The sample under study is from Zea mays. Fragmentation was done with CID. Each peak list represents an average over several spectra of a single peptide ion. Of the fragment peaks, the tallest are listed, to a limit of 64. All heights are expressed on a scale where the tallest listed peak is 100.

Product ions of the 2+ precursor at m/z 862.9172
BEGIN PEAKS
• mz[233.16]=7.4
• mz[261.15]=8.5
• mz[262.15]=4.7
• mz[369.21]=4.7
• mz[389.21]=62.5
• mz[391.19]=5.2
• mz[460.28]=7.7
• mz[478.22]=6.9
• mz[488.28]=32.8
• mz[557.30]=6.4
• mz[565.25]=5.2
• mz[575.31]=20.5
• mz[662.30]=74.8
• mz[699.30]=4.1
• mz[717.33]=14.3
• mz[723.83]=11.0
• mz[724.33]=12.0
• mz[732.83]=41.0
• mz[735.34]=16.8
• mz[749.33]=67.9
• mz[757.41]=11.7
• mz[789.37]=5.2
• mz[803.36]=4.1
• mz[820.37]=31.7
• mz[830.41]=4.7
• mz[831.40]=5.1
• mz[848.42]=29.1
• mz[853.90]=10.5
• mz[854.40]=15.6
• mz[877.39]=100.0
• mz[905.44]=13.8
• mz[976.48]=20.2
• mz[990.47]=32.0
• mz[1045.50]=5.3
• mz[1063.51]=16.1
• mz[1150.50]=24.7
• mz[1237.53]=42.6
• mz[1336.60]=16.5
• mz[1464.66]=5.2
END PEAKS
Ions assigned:
mz,ion
233.16,a(2)
261.15,b(2)
262.15,y(2)
389.21,b(3)
391.19,y(3)
460.28,a(4)
478.22,y(4)
488.28,b(4)
557.30,b(5)-H2O
565.25,y(5)
575.31,b(5)
662.30,y(6)
717.33,b(6)-H2O
723.83,y(14)-H2O^2+
724.33,y(14)-H2O^2+ isotope
732.83,y(14)^2+
735.34,b(6)
749.33,y(7)
789.37,y(15)^2+
820.37,y(8)
830.41,b(7)-H2O
831.40,b(7)-NH3
848.42,b(7)
853.90,parent-H2O^2+
854.40,parent-H2O^2+ isotope
877.39,y(9)
905.44,b(8)
976.48,b(9)
990.47,y(10)
1045.50,b(10)-H2O
1063.51,b(10)
1150.50,y(11)
1237.53,y(12)
1336.60,y(13)
1464.66,y(14)
Assignment: FIQVSC(+57.02)LGASPSSESR (0.99)
Calculated monoisotopic mass: 1723.8199 Da
Intensity explained: 97%
Backbone bonds with an ion: 14 of 15
Order not shown by the fragments: S15-R16